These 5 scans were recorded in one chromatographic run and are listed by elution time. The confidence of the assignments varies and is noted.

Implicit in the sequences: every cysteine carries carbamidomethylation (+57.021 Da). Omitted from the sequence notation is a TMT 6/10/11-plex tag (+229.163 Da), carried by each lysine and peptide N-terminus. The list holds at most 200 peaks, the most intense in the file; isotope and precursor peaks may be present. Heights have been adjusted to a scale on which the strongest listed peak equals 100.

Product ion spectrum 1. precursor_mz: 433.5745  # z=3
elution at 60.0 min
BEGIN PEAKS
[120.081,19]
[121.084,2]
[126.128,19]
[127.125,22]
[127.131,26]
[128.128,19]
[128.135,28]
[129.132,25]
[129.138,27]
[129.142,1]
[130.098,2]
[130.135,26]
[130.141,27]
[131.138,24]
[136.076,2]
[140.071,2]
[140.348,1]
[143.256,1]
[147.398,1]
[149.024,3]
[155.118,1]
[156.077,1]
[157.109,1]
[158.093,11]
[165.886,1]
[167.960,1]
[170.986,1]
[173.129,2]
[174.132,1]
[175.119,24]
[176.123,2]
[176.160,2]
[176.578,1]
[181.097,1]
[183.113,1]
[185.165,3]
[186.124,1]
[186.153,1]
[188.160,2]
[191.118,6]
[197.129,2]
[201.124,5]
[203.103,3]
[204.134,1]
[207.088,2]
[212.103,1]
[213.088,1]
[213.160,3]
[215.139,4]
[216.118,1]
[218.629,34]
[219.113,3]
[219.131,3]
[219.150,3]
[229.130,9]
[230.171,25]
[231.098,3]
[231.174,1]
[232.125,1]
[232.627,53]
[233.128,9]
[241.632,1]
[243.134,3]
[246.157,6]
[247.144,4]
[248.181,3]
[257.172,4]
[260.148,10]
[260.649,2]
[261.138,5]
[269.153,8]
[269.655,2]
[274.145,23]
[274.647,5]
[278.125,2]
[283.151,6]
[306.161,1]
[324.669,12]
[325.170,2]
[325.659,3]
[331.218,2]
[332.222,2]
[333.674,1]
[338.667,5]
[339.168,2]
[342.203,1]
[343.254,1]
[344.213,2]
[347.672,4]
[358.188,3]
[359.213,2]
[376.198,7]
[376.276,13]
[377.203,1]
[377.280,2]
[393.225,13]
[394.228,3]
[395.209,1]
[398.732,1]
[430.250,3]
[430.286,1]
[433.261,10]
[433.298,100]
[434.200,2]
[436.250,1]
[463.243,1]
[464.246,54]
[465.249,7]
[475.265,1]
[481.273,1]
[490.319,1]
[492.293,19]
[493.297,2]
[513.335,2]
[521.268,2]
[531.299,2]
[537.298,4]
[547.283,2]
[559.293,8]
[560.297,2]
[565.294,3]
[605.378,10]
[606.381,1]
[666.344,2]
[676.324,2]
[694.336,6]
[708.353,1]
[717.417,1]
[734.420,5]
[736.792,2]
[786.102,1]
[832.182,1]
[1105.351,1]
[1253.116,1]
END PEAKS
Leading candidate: D[Dehydrated]HTEIVFAR 0.90
Theoretical neutral mass: 1297.6982 Da
Precursor mass error: +2.7 ppm
Intensity explained: 68%
Bonds covered: 7 of 8
Taxon: Mus musculus
Matched peaks: 464.246 [b2], 232.627 [b2^2+], 128.135 [reporter ion], 130.141 [reporter ion], 129.138 [reporter ion], 127.131 [reporter ion], 130.135 [reporter ion], 129.132 [reporter ion], 230.171 [tag ion], 175.119 [y1], 131.138 [reporter ion], 274.145 [b3-H2O^2+], 127.125 [reporter ion], 128.128 [reporter ion], 120.081 [imm(F)], 126.128 [reporter ion], 492.293 [y4], 393.225 [y3], 158.093 [y1-NH3], 605.378 [y5], 233.128 [b2^2+ isotope], 229.130 [y2-NH3], 376.198 [y3-NH3], 465.249 [b2 isotope], 283.151 [b3^2+], 246.157 [y2], 191.118 [int(FA-CO)], 694.336 [b4], 274.647 [b3-H2O^2+ isotope], 734.420 [y6], 338.667 [b4-H2O^2+], 537.298 [a3], 247.144 [int(VF)], 215.139 [int(EI-CO)], 347.672 [b4^2+], 213.160 [int(IV)], 394.228 [y3 isotope], 203.103 [int(TE-CO)], 219.113 [int(FA)], 219.150 [int(VF-CO)], 185.165 [int(IV-CO)], 231.098 [int(TE)], 565.294 [b3], 243.134 [int(EI)], 493.297 [y4 isotope], 676.324 [b4-H2O], 547.283 [b3-H2O], 666.344 [a4], 339.168 [b4-H2O^2+ isotope], 121.084 [imm(F) isotope], 176.123 [y1 isotope], 231.174 [tag ion isotope], 606.381 [y5 isotope], 157.109 [y1-H2O], 377.203 [y3-NH3 isotope], 342.203 [int(EIV)], 213.088 [int(TE-H2O)], 475.265 [y4-NH3], 395.209 [b5-H2O^2+], 129.142 [reporter ion], 436.250 [a2]

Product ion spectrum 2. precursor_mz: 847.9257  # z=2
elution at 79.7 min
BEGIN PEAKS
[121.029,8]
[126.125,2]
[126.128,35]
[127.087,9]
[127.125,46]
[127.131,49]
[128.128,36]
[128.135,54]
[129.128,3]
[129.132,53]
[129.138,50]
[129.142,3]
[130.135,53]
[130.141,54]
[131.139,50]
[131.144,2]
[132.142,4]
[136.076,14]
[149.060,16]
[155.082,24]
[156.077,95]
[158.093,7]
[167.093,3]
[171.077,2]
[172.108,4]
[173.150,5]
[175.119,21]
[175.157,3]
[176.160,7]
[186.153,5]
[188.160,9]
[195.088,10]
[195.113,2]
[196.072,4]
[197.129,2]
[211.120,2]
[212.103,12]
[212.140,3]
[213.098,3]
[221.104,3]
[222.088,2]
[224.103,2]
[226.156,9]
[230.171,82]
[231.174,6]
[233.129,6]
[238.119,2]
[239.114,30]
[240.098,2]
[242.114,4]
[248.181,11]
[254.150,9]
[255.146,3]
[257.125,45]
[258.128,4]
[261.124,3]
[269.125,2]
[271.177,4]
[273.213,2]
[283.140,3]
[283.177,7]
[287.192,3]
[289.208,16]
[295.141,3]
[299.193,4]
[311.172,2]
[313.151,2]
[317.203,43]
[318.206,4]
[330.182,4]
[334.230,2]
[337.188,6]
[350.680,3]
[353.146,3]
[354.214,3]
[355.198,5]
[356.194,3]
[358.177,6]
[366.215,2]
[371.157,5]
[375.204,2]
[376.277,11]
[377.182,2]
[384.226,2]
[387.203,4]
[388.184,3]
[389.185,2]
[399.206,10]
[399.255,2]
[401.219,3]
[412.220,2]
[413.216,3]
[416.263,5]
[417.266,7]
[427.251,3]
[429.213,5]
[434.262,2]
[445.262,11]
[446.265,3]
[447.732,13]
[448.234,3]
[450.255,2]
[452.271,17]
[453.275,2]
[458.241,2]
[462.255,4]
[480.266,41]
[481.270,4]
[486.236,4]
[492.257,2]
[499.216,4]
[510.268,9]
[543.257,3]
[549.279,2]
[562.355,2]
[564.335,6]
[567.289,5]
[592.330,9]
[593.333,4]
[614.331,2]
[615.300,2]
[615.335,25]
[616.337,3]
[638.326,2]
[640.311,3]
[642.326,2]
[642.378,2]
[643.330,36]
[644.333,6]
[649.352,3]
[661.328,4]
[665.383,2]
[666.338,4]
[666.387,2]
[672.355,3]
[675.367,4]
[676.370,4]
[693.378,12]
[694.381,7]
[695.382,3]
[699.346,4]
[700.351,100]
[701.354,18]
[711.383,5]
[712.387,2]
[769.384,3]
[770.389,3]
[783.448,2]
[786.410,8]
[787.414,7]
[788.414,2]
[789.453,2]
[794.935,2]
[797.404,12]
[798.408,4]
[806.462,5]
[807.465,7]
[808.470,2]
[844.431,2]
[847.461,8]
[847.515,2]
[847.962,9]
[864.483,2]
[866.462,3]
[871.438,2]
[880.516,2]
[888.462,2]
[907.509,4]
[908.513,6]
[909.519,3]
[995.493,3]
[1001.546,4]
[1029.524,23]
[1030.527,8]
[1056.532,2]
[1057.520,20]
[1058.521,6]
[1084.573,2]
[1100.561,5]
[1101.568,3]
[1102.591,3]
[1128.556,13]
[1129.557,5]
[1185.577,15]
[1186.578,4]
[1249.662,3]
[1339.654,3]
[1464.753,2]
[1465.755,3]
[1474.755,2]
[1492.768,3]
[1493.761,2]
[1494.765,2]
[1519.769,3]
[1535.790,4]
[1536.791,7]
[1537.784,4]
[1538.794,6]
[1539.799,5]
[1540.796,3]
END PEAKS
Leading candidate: SYYGPPYAGPGVTH 0.99
Theoretical neutral mass: 1693.8303 Da
Precursor mass error: +3.9 ppm
Intensity explained: 71%
Bonds covered: 12 of 13
Taxon: Mus musculus
Cleavage: one end was not made by the enzyme
Matched peaks: 700.351 [b4], 156.077 [y1], 230.171 [tag ion], 128.135 [reporter ion], 130.141 [reporter ion], 129.132 [reporter ion], 130.135 [reporter ion], 129.138 [reporter ion], 131.139 [reporter ion], 127.131 [reporter ion], 127.125 [reporter ion], 257.125 [y2], 317.203 [b1], 480.266 [b2], 128.128 [reporter ion], 643.330 [b3], 126.128 [reporter ion], 239.114 [y2-H2O], 615.335 [a3], 155.082 [int(GP)], 1029.524 [a7], 1057.520 [b7], 701.354 [b4 isotope], 452.271 [a2], 289.208 [a1], 1185.577 [b9], 136.076 [imm(Y)], 1128.556 [b8], 797.404 [b5], 212.103 [int(GPG)], 254.150 [int(PGV)], 510.268 [y5], 127.087 [int(GP-CO)], 1030.527 [a7 isotope], 358.177 [int(PPY)], 1058.521 [b7 isotope], 231.174 [tag ion isotope], 644.333 [b3 isotope], 233.129 [int(PY-CO)], 429.213 [int(PPYA)], 567.289 [y6], 1129.557 [b8 isotope], 1100.561 [a8], 355.198 [int(PGVT)], 481.270 [b2 isotope], 486.236 [int(PPYAG)], 1186.578 [b9 isotope], 798.408 [b5 isotope], 132.142 [reporter ion isotope], 462.255 [b2-H2O], 318.206 [b1 isotope], 258.128 [y2 isotope], 413.216 [y4], 543.257 [int(PYAGPG)], 1101.568 [a8 isotope], 616.337 [a3 isotope], 283.140 [int(AGPG)], 261.124 [int(PY)], 129.142 [reporter ion], 995.493 [y10], 672.355 [a4], 1339.654 [b11], 356.194 [y3], 129.128 [reporter ion], 311.172 [int(GPGV)], 492.257 [y5-H2O], 638.326 [y7], 453.275 [a2 isotope], 131.144 [reporter ion], 126.125 [reporter ion], 195.113 [int(PP)], 389.185 [int(PYAG)], 549.279 [y6-H2O]

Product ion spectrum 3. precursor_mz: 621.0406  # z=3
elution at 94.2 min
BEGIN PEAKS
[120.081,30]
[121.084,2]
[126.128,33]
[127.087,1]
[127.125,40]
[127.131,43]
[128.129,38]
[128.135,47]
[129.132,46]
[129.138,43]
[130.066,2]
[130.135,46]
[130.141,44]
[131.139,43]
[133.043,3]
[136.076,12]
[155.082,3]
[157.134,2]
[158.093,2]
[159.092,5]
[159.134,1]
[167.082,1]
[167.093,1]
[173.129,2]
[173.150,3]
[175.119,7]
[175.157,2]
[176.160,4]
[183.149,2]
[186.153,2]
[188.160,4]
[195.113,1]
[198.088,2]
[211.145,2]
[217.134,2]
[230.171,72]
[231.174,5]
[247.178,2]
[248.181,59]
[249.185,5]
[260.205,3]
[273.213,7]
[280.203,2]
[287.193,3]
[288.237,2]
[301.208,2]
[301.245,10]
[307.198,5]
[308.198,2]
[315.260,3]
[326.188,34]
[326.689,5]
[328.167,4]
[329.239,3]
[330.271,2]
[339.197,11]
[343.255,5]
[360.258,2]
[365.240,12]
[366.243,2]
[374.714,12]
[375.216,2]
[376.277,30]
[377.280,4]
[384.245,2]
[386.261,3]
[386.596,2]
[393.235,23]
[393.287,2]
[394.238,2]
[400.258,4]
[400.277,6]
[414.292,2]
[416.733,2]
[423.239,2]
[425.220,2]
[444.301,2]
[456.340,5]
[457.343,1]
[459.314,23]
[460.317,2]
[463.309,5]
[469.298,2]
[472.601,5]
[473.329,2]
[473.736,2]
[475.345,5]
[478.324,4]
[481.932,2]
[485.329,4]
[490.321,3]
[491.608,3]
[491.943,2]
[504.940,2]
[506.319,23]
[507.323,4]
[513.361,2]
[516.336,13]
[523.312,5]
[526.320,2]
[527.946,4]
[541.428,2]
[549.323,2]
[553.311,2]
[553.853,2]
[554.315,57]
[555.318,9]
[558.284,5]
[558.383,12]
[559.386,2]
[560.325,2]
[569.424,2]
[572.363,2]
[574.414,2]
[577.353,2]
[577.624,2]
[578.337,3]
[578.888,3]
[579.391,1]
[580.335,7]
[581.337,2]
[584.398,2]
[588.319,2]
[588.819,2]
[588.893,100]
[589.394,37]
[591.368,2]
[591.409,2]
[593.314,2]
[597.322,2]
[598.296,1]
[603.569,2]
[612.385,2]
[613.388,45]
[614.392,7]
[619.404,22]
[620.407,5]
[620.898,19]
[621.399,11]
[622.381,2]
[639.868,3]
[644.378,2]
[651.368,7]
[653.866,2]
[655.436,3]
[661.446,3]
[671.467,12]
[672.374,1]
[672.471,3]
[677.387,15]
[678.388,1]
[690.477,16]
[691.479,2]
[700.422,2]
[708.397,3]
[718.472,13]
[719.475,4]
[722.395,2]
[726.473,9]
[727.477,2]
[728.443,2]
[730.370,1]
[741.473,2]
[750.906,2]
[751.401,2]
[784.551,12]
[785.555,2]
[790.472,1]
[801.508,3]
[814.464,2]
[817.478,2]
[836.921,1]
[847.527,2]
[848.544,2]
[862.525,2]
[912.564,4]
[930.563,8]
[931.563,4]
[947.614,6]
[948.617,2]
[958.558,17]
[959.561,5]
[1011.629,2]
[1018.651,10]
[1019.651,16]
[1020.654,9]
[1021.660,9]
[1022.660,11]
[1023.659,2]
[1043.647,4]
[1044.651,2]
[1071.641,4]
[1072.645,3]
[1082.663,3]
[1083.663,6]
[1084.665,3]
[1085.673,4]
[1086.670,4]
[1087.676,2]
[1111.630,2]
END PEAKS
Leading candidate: GPP[Oxidation]GPPPLILPGM[Oxidation]K 0.70 or something else 0.30
Matched peaks: 230.171 [tag ion], 554.315 [b4], 128.135 [reporter ion], 130.135 [reporter ion], 129.132 [reporter ion], 613.388 [y4-CH4SO], 130.141 [reporter ion], 127.131 [reporter ion], 129.138 [reporter ion], 131.139 [reporter ion], 127.125 [reporter ion], 128.129 [reporter ion], 126.128 [reporter ion], 376.277 [y1], 459.314 [y2-CH4SO], 958.558 [b8], 677.387 [y4], 516.336 [y3-CH4SO], 339.197 [y4^2+], 726.473 [y5-CH4SO], 555.318 [b4 isotope], 930.563 [a8], 580.335 [y3], 614.392 [y4-CH4SO isotope], 651.368 [b5], 959.561 [b8 isotope], 231.174 [tag ion isotope], 307.198 [y4-CH4SO^2+], 523.312 [y2], 377.280 [y1 isotope], 1043.647 [a9], 1071.641 [b9], 931.563 [a8 isotope], 287.193 [b1], 1072.645 [b9 isotope], 460.317 [y2-CH4SO isotope], 469.298 [a3], 526.320 [a4], 1044.651 [a9 isotope], 581.337 [y3 isotope], 384.245 [b2], 727.477 [y5-CH4SO isotope], 678.388 [y4 isotope], 790.472 [y5]

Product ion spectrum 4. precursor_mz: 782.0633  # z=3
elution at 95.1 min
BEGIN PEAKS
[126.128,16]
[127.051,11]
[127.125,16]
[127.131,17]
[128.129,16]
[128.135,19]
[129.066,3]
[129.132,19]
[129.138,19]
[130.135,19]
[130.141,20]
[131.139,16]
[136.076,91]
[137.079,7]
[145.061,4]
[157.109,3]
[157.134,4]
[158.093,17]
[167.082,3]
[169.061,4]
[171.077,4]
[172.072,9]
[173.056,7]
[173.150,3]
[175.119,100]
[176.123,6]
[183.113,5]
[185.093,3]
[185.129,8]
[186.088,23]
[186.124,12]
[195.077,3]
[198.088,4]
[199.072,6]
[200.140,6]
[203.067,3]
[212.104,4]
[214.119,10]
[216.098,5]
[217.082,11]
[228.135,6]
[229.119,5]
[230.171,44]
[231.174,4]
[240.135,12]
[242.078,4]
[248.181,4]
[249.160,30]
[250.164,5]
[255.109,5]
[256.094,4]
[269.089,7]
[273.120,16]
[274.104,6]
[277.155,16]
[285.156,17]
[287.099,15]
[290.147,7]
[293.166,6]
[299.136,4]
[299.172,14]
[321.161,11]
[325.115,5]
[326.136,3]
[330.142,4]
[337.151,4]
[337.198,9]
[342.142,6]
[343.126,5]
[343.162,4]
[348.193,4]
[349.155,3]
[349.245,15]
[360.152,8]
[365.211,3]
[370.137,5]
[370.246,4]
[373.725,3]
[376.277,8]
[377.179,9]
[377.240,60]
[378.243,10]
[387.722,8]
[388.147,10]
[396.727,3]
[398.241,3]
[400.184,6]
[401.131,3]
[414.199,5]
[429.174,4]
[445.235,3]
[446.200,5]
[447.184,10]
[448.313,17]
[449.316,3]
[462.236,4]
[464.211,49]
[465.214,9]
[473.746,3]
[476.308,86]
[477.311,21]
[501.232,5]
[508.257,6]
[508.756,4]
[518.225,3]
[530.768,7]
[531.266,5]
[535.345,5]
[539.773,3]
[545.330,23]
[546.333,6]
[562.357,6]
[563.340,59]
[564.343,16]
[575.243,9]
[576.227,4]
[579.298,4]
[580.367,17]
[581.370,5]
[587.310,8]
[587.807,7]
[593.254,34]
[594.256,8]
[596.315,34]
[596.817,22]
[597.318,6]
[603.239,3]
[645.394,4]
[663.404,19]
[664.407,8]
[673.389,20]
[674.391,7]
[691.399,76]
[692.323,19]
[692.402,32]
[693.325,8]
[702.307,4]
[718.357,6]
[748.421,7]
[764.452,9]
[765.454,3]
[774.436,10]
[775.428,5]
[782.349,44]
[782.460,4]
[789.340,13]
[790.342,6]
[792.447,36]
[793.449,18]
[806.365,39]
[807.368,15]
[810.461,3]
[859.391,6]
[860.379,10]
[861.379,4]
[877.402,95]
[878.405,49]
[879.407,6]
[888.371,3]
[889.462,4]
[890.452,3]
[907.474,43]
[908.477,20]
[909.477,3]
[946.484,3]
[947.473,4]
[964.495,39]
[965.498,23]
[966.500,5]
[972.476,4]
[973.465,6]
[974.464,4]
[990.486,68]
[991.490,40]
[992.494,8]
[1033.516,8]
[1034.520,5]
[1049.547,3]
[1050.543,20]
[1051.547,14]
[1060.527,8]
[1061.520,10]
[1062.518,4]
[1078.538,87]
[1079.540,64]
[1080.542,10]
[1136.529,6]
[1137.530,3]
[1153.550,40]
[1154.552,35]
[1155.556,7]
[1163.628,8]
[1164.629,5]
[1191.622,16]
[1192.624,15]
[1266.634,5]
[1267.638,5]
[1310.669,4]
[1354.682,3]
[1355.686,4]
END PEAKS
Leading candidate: FVSQTN[Deamidated]GNLYIANVESSDR 0.99
Theoretical neutral mass: 2343.1546 Da
Precursor mass error: +5.8 ppm
Intensity explained: 85%
Bonds covered: 18 of 18
Taxon: Mus musculus
Matched peaks: 175.119 [y1], 877.402 [y8], 136.076 [imm(Y)], 1078.538 [b8], 476.308 [b2], 691.399 [b4], 990.486 [y9], 1079.540 [b8 isotope], 377.240 [b1], 563.340 [b3], 878.405 [y8 isotope], 464.211 [y4], 230.171 [tag ion], 907.474 [b6], 1153.550 [y10], 991.490 [y9 isotope], 964.495 [b7], 806.365 [y7], 792.447 [b5], 1154.552 [y10 isotope], 593.254 [y5], 692.402 [b4 isotope], 249.160 [int(LY-CO)], 545.330 [b3-H2O], 965.498 [b7 isotope], 186.088 [int(AN)], 477.311 [b2 isotope], 130.141 [reporter ion], 908.477 [b6 isotope], 1050.543 [a8], 673.389 [b4-H2O], 130.135 [reporter ion], 692.323 [y6], 128.135 [reporter ion], 663.404 [a4], 129.132 [reporter ion], 129.138 [reporter ion], 793.449 [b5 isotope], 127.131 [reporter ion], 158.093 [y1-NH3], 285.156 [int(GNL)], 448.313 [a2], 128.129 [reporter ion], 131.139 [reporter ion], 277.155 [int(LY)], 127.125 [reporter ion], 1191.622 [b9], 564.343 [b3 isotope], 126.128 [reporter ion], 273.120 [y2-NH3], 287.099 [int(N[Deamidated]GN)], 349.245 [a1], 807.368 [y7 isotope], 1192.624 [b9 isotope], 299.172 [int(IAN)], 1051.547 [a8 isotope], 789.340 [y7-NH3], 186.124 [int(NV-CO)], 217.082 [int(TN[Deamidated])], 1080.542 [b8 2nd isotope], 774.436 [b5-H2O], 378.243 [b1 isotope], 1061.520 [b8-NH3], 860.379 [y8-NH3], 214.119 [int(NV)], 388.147 [int(TN[Deamidated]GN)], 447.184 [y4-NH3], 764.452 [a5], 465.214 [y4 isotope], 377.179 [y3], 575.243 [y5-H2O], 172.072 [int(GN)], 360.152 [y3-NH3], 992.494 [y9 2nd isotope], 594.256 [y5 isotope], 1163.628 [a9], 185.129 [int(IA)], 1060.527 [b8-H2O], 664.407 [a4 isotope], 693.325 [y6 isotope], 290.147 [y2], 173.056 [int(N[Deamidated]G)], 674.391 [b4-H2O isotope], 137.079 [imm(Y) isotope], 1155.556 [y10 2nd isotope], 973.465 [y9-NH3], 879.407 [y8 2nd isotope], 400.184 [int(N[Deamidated]GNL)], 274.104 [int(TN[Deamidated]G)], 859.391 [y8-H2O], 790.342 [y7-NH3 isotope], 546.333 [b3-H2O isotope], 200.140 [int(NL-CO)], 228.135 [int(NL)], 176.123 [y1 isotope], 1136.529 [y10-NH3], 199.072 [int(TN[Deamidated]-H2O)], 535.345 [a3], 1164.629 [a9 isotope], 414.199 [int(ANVE)], 216.098 [int(SQ)], 1266.634 [y11], 1267.638 [y11 isotope], 446.200 [y4-H2O], 775.428 [b5-NH3], 250.164 [int(LY-CO) isotope], 229.119 [int(VE)], 966.500 [b7 2nd isotope], 1062.518 [b8-NH3 isotope], 145.061 [int(N[Deamidated]G-CO)], 576.227 [y5-NH3], 348.193 [int(YIA)], 157.134 [int(IA-CO)], 231.174 [tag ion isotope], 861.379 [y8-NH3 isotope], 343.162 [int(NVE)], 972.476 [y9-H2O], 198.088 [int(SQ-H2O)], 889.462 [b6-H2O], 974.464 [y9-NH3 isotope], 947.473 [b7-NH3], 256.094 [int(TN[Deamidated]G-H2O)], 1355.686 [b10 isotope], 462.236 [int(YIAN)], 1137.530 [y10-NH3 isotope], 1354.682 [b10], 398.241 [int(IANV)], 909.477 [b6 2nd isotope], 890.452 [b6-NH3], 765.454 [a5 isotope], 449.316 [a2 isotope], 946.484 [b7-H2O], 203.067 [int(SD)], 157.109 [y1-H2O]

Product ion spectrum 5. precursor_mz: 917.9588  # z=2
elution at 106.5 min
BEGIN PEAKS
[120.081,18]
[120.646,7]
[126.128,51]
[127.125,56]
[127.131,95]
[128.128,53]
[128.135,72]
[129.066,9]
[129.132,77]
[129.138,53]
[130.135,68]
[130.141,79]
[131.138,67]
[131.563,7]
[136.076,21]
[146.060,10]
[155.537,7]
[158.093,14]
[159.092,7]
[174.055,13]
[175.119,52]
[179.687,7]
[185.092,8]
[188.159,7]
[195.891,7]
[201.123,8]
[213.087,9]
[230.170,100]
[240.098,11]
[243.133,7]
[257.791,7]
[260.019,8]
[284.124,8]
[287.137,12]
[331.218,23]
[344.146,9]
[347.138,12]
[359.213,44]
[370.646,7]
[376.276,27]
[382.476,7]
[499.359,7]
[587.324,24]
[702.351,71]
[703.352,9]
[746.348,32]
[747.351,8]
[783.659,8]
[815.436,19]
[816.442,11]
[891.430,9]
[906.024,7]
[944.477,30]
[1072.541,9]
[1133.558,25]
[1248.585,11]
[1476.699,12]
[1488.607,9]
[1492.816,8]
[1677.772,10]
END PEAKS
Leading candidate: ELDDLEQW[Dioxidation]IQER 0.85 or something else 0.15
Theoretical neutral mass: 1833.8948 Da
Precursor mass error: +4.5 ppm
Intensity explained: 82%
Bonds covered: 7 of 11
Taxon: Mus musculus
Matched peaks: 230.170 [tag ion], 127.131 [reporter ion], 130.141 [reporter ion], 129.132 [reporter ion], 128.135 [reporter ion], 702.351 [b4], 130.135 [reporter ion], 131.138 [reporter ion], 127.125 [reporter ion], 129.138 [reporter ion], 128.128 [reporter ion], 175.119 [y1], 126.128 [reporter ion], 359.213 [b1], 746.348 [y5-NH3], 944.477 [b6], 1133.558 [y8], 587.324 [b3], 331.218 [a1], 815.436 [b5], 158.093 [y1-NH3], 1476.699 [y11], 287.137 [y2-NH3], 347.138 [int(QW[Dioxidation])], 816.442 [b5 isotope], 1248.585 [y9], 1072.541 [b7], 703.352 [b4 isotope], 344.146 [int(LDD)], 891.430 [y6], 747.351 [y5-NH3 isotope], 243.133 [int(LE)], 159.092 [imm(W)]

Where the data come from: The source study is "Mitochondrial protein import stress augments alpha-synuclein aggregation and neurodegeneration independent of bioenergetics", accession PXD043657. Organism of origin: Mus musculus. Sample conditions: material: spinal cord, Triton X-100 insoluble fraction; extract: 0.5% Triton X-100 insoluble fraction. Digestion was done with trypsin. The instrument in this experiment was Orbitrap Fusion Lumos.